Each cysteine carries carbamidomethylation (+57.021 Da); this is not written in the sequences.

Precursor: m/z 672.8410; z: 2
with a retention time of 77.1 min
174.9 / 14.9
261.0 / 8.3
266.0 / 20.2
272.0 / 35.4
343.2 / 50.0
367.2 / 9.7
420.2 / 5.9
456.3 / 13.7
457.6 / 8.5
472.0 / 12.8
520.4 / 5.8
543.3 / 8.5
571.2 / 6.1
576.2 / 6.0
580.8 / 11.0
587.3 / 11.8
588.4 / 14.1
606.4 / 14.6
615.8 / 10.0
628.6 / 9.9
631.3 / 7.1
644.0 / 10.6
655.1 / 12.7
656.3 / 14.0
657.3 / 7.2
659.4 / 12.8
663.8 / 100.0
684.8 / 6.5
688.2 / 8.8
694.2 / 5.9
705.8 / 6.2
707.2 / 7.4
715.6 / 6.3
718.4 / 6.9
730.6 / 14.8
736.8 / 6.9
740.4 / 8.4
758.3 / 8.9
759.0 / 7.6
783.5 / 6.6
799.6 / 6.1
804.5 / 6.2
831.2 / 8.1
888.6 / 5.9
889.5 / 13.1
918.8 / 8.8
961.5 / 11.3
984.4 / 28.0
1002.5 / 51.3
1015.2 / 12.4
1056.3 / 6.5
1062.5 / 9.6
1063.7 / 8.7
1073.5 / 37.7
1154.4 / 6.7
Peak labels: 174.9 y1; 272.0 y2; 343.2 y3; 456.3 y4; 587.3 y5; 718.4 y6; 961.5 y9; 1062.5 y10; 615.8 y12^2; 758.3 b8; 889.5 b9; 1002.5 b10; 1073.5 b11; 266.0 b3-NH3; 367.2 b4-NH3; 740.4 b8-H2O; 984.4 b10-H2O; 1056.3 b11-NH3; 663.8 parent-H2O^2
Leading candidate: NPATGDAMMLAPR
ID confidence: very strong, 99%
Modifications: none | Error: +25.9 ppm | Matched intensity: 59% | Bonds covered: 9 of 12 | Species: Desulfococcus multivorans | Measured neutral mass: 1343.667 Da | Residues the ladder does not order: P2-A3, G5-A7

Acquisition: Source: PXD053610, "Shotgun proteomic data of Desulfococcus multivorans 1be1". Material from Desulfococcus multivorans DSM 2059 was analysed. Sample details: strain: 1be1 (DSM 2059); material: cells; extract: whole-cell lysate, tryptic digest (soluble proteins, shotgun). The digest was prepared with trypsin. The instrument used was Bruker Daltonics amaZon series. Fragment masses are of low resolution, good to about 0.5 m/z.